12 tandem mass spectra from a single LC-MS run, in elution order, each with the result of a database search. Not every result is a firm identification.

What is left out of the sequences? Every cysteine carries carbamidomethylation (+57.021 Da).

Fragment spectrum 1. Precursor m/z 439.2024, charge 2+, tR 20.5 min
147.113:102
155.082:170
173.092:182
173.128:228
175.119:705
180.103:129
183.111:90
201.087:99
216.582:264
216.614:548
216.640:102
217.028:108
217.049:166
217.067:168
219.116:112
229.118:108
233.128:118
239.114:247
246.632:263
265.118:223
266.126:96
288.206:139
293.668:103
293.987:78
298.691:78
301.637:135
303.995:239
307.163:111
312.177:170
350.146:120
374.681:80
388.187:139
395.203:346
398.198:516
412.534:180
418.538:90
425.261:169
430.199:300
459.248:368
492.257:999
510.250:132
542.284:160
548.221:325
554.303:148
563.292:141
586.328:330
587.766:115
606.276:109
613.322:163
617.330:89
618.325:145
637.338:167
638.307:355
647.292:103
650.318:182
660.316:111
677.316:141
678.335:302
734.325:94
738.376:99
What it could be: no confident match

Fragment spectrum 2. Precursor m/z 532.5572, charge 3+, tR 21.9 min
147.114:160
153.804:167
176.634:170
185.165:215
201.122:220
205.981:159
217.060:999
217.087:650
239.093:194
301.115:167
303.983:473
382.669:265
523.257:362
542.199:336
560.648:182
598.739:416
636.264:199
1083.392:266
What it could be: not identified

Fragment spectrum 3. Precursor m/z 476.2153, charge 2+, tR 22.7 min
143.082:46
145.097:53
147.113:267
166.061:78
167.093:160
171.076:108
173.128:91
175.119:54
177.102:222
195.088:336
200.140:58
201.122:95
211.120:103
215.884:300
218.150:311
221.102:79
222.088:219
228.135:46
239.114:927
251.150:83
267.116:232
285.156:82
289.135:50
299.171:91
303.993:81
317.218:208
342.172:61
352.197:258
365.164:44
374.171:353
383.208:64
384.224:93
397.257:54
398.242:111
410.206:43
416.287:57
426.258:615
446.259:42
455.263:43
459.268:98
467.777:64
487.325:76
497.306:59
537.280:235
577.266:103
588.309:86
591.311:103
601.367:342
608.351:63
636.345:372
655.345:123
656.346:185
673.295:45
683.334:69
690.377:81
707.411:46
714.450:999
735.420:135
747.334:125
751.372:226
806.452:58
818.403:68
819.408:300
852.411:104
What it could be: none found

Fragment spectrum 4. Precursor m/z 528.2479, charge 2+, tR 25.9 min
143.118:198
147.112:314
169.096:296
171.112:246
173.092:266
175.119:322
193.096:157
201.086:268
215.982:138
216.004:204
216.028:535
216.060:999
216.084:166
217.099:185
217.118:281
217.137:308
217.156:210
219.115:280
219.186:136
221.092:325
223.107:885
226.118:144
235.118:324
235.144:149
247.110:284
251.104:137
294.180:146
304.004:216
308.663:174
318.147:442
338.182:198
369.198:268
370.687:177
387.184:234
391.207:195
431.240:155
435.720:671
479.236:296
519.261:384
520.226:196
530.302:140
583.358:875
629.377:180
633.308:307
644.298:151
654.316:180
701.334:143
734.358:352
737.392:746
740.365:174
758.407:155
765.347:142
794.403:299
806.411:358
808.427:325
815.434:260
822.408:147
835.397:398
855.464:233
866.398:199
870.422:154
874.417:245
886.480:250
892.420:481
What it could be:
1) YGTTLDEEK [strong, 95%]
Chemical formula: C45H70N10O19 | From protein: Teneurin-4 (TENM4, A0A3Q1N0V2) | Organism: Bos taurus
Fragment matches:
y1+ +K 147.112
y4+ +DEE 520.226
y5+ +L 633.308
y6+ +T 734.358
y7+ +T 835.397
y8+ +G 892.420
b2+ +YG 221.092
y3-H2O+ 387.184
y8-H2O+ 874.417
a2+ 193.096

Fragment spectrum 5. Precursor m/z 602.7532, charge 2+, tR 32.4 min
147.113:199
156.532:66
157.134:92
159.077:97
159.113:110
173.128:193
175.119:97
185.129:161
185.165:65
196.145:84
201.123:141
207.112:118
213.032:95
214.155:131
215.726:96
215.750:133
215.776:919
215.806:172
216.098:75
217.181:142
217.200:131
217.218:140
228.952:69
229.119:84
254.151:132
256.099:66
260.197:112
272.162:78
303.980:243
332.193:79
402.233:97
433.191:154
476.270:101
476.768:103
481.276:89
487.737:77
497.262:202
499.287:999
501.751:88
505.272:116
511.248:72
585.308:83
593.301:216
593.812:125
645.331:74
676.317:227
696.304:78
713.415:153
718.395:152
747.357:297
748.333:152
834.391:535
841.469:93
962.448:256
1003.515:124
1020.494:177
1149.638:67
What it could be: no peptide assigned

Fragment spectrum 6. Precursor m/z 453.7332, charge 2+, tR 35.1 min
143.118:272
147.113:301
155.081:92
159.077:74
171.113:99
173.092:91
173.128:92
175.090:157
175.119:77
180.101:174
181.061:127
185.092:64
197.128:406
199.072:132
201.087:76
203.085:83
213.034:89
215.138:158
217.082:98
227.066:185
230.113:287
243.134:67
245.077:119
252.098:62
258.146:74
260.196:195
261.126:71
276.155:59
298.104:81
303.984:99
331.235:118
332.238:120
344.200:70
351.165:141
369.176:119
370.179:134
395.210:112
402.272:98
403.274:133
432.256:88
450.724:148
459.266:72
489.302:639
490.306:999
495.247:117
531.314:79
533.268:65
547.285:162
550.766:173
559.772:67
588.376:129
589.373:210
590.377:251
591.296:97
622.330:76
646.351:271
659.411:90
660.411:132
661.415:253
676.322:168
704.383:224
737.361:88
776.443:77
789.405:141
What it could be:
1) AMLSEVEK [moderate, 65%]
Fragment matches:
y1+ +K 147.113
y2+ +E 276.155
y5+ +SEV 591.296
y6+ +L 704.383
b2+ +AM 203.085
y2-H2O+ 258.146
a2+ 175.090
Probably mixed in: EDAVSAALK, charge 2, m/z 452.24; its peaks: b2+ 245.077, y2+ 260.196, y3+ 331.235, y4+ 402.272, y5+ 489.302, y7+ 659.411

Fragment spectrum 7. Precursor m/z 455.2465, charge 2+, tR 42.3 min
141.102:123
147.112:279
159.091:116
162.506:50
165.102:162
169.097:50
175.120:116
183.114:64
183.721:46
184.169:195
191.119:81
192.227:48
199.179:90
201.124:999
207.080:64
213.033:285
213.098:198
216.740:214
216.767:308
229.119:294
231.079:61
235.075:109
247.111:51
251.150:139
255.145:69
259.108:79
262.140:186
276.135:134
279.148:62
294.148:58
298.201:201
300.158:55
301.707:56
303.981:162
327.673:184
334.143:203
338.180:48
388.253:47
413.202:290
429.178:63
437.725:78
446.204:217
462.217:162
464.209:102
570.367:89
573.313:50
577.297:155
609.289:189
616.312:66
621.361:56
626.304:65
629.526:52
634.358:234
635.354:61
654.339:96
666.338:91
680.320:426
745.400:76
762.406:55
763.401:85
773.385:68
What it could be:
1) FQVM(+15.99)IQK [weak, 60%]
Fragment matches:
y1+ +K 147.112
y3+ +IQ 388.253
y5+ +VM(+15.99) 634.358
y6+ +Q 762.406
b2+ +FQ 276.135
y6-NH3+ 745.400
b2-NH3+ 259.108

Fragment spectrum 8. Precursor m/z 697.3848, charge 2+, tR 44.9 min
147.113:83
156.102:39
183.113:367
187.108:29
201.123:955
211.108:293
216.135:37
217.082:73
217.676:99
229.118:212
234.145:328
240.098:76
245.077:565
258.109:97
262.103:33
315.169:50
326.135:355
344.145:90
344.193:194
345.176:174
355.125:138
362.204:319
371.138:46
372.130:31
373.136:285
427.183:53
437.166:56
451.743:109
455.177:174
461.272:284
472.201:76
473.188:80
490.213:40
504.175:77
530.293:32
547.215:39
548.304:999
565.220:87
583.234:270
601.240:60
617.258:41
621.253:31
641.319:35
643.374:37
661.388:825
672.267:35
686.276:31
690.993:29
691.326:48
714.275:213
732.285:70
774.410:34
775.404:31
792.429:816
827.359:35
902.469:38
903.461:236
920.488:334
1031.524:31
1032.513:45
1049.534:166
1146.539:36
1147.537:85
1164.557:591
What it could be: not identified
Some peaks fit a peptide that may have been co-isolated: EVDEQMLSVQSK, charge 2, m/z 696.84; its peaks: y1+ 147.113, b2+ 229.118, y2+ 234.145, b3+ 344.145, y3+ 362.204, y4+ 461.272, b4+ 473.188, y5+ 548.304, y6+ 661.388, b6+ 732.285, y7+ 792.429, y8+ 920.488, y9+ 1049.534, y10+ 1164.557

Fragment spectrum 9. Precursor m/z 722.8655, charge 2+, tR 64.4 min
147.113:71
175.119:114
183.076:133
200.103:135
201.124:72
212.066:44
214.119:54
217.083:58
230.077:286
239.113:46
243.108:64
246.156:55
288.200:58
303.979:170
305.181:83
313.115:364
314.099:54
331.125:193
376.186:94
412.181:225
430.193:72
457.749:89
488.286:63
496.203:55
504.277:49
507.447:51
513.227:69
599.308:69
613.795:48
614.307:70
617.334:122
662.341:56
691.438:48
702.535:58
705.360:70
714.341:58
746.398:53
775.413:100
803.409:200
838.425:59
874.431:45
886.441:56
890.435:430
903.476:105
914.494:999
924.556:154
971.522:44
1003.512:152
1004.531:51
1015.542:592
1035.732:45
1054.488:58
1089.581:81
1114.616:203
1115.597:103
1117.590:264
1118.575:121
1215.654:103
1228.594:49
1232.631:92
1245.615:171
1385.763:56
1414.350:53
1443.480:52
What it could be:
1) NDTVTPAELSELR [strong, 95%]
Chemical formula: C60H101N17O24
Fragment matches:
y1+ +R 175.119
y2+ +L 288.200
y4+ +SE 504.277
y6+ +EL 746.398
y8+ +PA 914.494
y8++ 457.749
y9+ +T 1015.542
y10+ +V 1114.616
y11+ +T 1215.654
b2+ +ND 230.077
b3+ +T 331.125
b4+ +V 430.193
b2-H2O+ 212.066
b3-H2O+ 313.115
b3-NH3+ 314.099
b4-H2O+ 412.181
b5-H2O+ 513.227
int(TV) 201.124
int(DT) 217.083
Probably mixed in: VNDTIQIDLETGK, charge 2, m/z 723.38; its peaks: y1+ 147.113, b2+ 214.119, y3+ 305.181, y6+ 662.341, y8+ 903.476, y11+ 1232.631

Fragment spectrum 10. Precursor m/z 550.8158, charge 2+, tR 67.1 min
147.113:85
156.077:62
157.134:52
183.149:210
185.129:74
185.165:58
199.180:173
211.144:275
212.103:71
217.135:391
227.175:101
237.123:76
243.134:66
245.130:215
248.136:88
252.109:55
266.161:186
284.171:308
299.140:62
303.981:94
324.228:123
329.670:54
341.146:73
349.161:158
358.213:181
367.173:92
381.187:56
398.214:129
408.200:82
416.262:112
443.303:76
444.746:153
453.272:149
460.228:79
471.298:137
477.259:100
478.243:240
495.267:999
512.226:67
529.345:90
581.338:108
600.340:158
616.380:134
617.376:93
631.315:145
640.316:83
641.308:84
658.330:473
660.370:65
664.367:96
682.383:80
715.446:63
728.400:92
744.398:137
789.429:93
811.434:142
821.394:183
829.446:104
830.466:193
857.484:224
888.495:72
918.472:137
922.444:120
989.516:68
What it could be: unassigned
Some peaks fit a peptide that may have been co-isolated: FPLIEQTYYPNHK, charge 3, m/z 550.62; its peaks: y1+ 147.113, b2+ 245.130, y2+ 284.171, b3+ 358.213, y3+ 398.214, b4+ 471.298, y4+ 495.267, b5+ 600.340, y5+ 658.330, b6+ 728.400, y6+ 821.394, b7+ 829.446, y7+ 922.444

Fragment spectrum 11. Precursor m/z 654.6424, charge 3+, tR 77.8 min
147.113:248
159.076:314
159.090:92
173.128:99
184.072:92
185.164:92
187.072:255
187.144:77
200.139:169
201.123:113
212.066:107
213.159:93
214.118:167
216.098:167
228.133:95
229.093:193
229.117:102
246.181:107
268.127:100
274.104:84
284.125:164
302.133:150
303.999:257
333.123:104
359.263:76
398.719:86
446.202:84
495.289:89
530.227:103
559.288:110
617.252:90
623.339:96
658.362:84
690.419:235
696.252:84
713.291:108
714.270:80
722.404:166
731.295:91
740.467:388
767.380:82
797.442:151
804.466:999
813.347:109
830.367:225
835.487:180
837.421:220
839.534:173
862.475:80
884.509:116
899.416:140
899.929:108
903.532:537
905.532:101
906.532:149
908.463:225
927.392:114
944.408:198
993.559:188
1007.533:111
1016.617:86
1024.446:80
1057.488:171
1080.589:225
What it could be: no confident match
Some peaks fit a peptide that may have been co-isolated: DASQQSNVNLVNAM(+15.99)LLVK, charge 3, m/z 654.01; its peaks: y1+ 147.113, b2+ 187.072, y2+ 246.181, b3+ 274.104, y3+ 359.263, b6+ 617.252, y6+ 690.419, b7+ 731.295, y7+ 804.466, b8+ 830.367, y8+ 903.532, b9+ 944.408, y9+ 1016.617, b10+ 1057.488

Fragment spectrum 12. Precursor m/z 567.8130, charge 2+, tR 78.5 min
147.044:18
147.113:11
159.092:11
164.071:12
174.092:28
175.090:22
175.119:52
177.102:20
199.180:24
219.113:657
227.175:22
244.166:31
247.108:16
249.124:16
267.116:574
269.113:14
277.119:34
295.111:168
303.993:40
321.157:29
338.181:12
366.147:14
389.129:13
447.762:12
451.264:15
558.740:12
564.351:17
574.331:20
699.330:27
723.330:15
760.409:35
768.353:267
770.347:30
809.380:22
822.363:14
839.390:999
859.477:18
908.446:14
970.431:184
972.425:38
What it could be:
1) LLVWTYDPK [very weak, 35%]
Fragment matches:
y1+ +K 147.113
y2+ +P 244.166
y6+ 809.380
y7+ +V 908.446
b2+ +LL 227.175
a2+ 199.180
imm(W) 159.092

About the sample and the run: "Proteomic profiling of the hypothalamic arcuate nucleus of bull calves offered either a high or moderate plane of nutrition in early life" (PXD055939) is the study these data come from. Taxonomy: Bos taurus. Tissue homogenised with beads, protein extracted and digested with the PreOmics iST kit; peptides in 3% acetonitrile/0.1% formic acid analysed by label-free nanoLC-MS/MS on an M-Class UPLC coupled to a Q Exactive HF-X; MaxQuant/Andromeda search. Recorded for this sample: material: hypothalamic arcuate nucleus. For digestion, trypsin was used. The data were collected using HCD fragmentation.